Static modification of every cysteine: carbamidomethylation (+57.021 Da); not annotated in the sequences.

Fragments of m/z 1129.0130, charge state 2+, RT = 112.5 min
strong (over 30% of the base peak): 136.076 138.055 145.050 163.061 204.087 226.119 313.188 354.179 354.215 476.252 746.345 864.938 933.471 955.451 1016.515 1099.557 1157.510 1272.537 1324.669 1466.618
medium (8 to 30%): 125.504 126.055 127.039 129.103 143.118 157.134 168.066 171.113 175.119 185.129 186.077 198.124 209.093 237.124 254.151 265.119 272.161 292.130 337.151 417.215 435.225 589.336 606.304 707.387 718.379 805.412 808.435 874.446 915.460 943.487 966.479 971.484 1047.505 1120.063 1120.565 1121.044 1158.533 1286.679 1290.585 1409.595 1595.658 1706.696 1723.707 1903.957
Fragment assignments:
mz,ion
1466.62,y13
136.08,imm(Y)
955.45,y8
1157.51,y10
1272.54,y11
272.16,b3
1595.66,y14
175.12,y1
417.22,b4-H2O
254.15,b3-H2O
1723.71,y15
1409.60,y12
435.23,b4
171.11,b2
143.12,a2
1706.70,y15-NH3
606.30,y5
Best hit: AVTYVQEGHDSDMAFCASLR
ID confidence: 99%
PTMs: only the fixed ones; Molecular formula: C95H145N27O33S2; Explained intensity: 25%; Bond coverage: 12 of 19; Stretches of unproven order: A1-V2, S11-D12, M13-F15, C16-L19

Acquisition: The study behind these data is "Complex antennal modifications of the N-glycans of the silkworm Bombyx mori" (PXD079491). This one is from Bombyx mori. Conditions of this sample: extract: HILIC glycopeptide enrichment, trypsin in-solution digest. Protein digestion was performed with trypsin. Run on Q Exactive HF, fragmented with HCD.